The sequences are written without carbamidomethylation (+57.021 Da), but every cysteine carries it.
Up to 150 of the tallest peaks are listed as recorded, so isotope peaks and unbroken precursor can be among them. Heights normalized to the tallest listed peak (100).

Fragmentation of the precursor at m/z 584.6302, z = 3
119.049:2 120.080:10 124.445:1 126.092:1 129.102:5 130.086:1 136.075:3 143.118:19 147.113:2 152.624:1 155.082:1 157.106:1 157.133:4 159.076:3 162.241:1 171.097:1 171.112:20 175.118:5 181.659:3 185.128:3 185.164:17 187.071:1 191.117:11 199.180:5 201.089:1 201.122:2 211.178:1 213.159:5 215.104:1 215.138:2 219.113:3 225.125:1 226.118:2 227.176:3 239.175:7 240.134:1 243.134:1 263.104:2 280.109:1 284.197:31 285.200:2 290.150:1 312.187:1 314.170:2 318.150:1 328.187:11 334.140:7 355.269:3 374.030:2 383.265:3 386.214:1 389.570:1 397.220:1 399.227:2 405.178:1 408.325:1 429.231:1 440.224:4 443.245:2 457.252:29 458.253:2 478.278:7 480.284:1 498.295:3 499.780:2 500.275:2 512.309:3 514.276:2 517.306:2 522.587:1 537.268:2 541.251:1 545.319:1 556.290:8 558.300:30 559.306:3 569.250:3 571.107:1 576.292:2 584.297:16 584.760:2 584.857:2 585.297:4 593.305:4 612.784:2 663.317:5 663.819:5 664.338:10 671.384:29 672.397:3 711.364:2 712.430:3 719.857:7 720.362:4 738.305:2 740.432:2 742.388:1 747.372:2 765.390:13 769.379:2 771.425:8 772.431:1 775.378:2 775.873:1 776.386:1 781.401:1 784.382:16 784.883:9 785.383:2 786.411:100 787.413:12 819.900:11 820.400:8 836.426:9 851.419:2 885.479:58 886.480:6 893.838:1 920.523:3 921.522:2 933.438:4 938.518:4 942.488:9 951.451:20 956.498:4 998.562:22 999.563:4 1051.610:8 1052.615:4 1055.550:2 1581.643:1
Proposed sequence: LAELTGDRDIVAYCR (0.90)
Elemental formula: C74H122N22O25S
Calculated monoisotopic mass: 1750.8672 Da
Precursor mass error: +0.9 ppm
Order not fixed by the main ion series: T5-D9, I10-V11, A12-C14
Peak assignments: [(136.075, "Y immonium"), (157.133, "a2"), (175.118, "y1"), (185.128, "b2"), (314.170, "b3"), (569.250, "y4"), (663.317, "y11++"), (663.819, "y11++ 13C"), (719.857, "y12++"), (720.362, "y12++ 13C"), (775.378, "y13-H2O++"), (775.873, "y13-H2O++ 13C"), (781.401, "y6"), (784.382, "y13++"), (784.883, "y13++ 13C"), (785.383, "y13++ 13C2"), (819.900, "y14++"), (820.400, "y14++ 13C")]
Further peaks fit a co-eluting peptide: AVLVDITPQGR/2 at m/z 584.84, with b2 171.112, b3 284.197, b4 383.265, y4 457.252, b5 498.295, y5 558.300, y6 671.384, y7 786.411, y8 885.479, y9 998.562

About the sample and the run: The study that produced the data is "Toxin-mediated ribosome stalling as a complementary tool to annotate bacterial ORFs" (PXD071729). Origin (species): Mycobacterium tuberculosis H37Rv. Proteolysis was carried out with trypsin. Mass spectrometer used: Orbitrap Eclipse.